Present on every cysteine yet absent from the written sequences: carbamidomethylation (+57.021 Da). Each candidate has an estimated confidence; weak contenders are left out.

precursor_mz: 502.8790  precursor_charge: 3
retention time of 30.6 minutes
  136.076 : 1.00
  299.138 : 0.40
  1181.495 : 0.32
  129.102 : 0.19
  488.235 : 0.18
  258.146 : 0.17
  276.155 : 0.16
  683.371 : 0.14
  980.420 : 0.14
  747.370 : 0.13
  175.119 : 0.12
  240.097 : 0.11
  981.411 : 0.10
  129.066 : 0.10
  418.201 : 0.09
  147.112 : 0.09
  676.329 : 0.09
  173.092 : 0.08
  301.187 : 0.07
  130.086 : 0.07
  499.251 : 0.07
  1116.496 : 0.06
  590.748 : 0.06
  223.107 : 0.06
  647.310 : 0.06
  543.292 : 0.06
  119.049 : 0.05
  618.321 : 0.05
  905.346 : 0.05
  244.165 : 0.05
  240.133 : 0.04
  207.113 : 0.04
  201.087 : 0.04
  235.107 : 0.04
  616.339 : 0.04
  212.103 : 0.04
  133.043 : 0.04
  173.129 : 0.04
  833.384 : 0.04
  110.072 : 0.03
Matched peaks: y1-H2O at 129.102, y1-NH3 at 130.086, imm(C(cam)) at 133.043, imm(Y) at 136.076, y1 at 147.112, internal AE-CO at 173.092, internal AE at 201.087, internal YA-CO at 207.113, internal YA at 235.107, y2-H2O at 258.146, y2 at 276.155, a2 at 299.138, y4 at 488.235, y10^2 at 590.748, y5 at 616.339, y7 at 833.384, y8 at 980.420, y10-CH4SO at 1116.496
Possible identities:
- YYAEM[Oxidation]CGKPDEK	0.99
Modifications: oxidation on M5
Elemental formula: C64H95N15O23S2
Matched intensity: 61%
Residues the ladder does not order: A3-E4, C6-G7, P9-D10

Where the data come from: The sample is from Drosophila melanogaster. Sample details: strain: w1118; material: sperm from seminal vesicles; time: 7 days old; medium: cornmeal medium. Proteolysis: trypsin. Source instrument: Q Exactive.